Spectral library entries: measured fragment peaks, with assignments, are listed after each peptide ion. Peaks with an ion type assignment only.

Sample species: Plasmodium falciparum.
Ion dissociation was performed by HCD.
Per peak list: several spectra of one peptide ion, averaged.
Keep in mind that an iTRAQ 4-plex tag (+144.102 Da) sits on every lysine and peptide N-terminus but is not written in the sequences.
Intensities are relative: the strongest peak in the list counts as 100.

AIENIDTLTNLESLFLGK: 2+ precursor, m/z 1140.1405
145.107	14	cleaved tag
188.149	5	a1
216.145	14	b1
291.215	44	y1
329.230	6	b2
348.237	65	y2
430.278	7	a3
458.273	45	b3
461.320	48	y3
544.325	7	a4
555.289	7	b4-NH3
572.316	100	b4
608.389	50	y4
657.406	8	a5
685.400	36	b5
721.474	11	y5
800.427	33	b6
808.504	22	y6
883.466	14	b7-H2O
901.476	11	b7
937.546	8	y7
1014.555	5	b8
Posterior probability: 99%